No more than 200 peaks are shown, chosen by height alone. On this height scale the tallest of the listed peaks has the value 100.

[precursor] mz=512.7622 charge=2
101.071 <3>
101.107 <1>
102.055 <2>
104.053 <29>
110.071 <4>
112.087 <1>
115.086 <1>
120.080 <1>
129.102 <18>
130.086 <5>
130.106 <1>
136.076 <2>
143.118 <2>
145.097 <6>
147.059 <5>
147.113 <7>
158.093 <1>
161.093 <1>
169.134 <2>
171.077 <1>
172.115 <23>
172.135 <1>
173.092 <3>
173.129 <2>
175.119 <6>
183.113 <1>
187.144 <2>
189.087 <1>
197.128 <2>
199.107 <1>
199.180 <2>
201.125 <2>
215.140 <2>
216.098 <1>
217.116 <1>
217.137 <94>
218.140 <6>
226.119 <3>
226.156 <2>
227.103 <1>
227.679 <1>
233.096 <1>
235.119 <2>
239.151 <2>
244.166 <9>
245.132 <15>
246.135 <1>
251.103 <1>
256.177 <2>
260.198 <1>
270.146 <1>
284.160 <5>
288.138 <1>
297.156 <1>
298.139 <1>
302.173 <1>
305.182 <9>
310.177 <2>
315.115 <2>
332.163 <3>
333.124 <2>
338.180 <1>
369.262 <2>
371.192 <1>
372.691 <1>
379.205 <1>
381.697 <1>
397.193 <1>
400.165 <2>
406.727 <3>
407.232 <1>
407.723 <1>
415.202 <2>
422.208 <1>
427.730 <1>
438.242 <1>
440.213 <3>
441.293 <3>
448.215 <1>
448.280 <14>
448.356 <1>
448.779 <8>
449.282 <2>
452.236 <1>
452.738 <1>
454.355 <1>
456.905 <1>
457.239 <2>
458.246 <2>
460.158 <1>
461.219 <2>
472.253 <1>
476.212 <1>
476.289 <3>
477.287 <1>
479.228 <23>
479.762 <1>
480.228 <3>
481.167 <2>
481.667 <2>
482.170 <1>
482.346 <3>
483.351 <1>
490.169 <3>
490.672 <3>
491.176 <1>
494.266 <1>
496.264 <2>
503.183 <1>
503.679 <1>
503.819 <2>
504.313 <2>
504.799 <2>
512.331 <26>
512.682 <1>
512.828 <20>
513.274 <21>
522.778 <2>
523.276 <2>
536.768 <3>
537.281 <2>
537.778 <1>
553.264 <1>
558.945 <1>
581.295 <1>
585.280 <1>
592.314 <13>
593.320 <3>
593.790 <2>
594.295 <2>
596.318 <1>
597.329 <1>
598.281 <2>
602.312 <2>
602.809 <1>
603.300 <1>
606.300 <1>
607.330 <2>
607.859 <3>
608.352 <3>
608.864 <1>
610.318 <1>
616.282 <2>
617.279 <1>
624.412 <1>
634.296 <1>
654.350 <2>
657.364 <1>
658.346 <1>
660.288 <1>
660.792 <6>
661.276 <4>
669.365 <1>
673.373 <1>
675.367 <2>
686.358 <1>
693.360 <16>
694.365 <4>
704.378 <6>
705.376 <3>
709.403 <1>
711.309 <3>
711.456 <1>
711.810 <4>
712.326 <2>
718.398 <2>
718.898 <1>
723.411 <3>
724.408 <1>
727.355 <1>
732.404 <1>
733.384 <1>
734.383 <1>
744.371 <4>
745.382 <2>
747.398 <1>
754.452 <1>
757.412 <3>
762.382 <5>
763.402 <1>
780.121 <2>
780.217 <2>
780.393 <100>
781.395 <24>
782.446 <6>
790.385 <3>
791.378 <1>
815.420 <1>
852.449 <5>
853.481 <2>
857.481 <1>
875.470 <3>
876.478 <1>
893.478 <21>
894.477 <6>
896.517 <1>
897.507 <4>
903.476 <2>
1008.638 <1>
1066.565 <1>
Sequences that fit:
#1 MLSTIC[Propionamide]SAK [probable, 90%]
PTMs: propionamide on C6
Chemical formula: C42H77N11O14S2
Monoisotopic mass: 1023.5093 Da
Bond coverage: 7 of 8
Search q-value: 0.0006
Source protein: Fucosyltransferase C-terminal domain-containing protein (Amuc_0762, B2UQ63)
Neutral mass: 1023.510 Da
Residues the ladder does not order: S7-A8
Assigned peaks: 101.107 immonium K | 104.053 immonium M | 129.102 y1-H2O+ | 130.086 y1-NH3+ | 130.106 y1-H2O+ isotope | 147.113 y1+ | 161.093 int(ST-CO) | 171.077 int(ST-H2O) | 187.144 int(TI-CO) | 189.087 int(ST) | 197.128 int(TI-H2O) | 201.125 y2-NH3+ | 215.140 int(TI) | 217.137 a2+ | 218.140 a2+ isotope | 245.132 b2+ | 246.135 b2+ isotope | 284.160 int(LST-H2O) | 288.138 int(IC[Propionamide]) | 302.173 int(LST) | 305.182 y3+ | 315.115 int(C[Propionamide]SA-H2O) | 332.163 b3+ | 333.124 int(C[Propionamide]SA) | 338.180 y6-H2O++ | 381.697 y7-H2O++ | 415.202 b4-H2O+ | 461.219 y4-H2O+ | 479.228 y4+ | 480.228 y4+ isotope | 592.314 y5+ | 593.320 y5+ isotope | 693.360 y6+ | 694.365 y6+ isotope | 762.382 y7-H2O+ | 780.393 y7+ | 781.395 y7+ isotope | 875.470 y8-H2O+ | 876.478 y8-H2O+ isotope | 893.478 y8+ | 894.477 y8+ isotope

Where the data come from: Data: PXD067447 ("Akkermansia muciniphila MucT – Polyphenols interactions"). Sample organism: Akkermansia muciniphila ATCC BAA-835. The protein sample was treated with trypsin for digestion. Peptides were fragmented with HCD and the spectra were recorded on Orbitrap Exploris 480.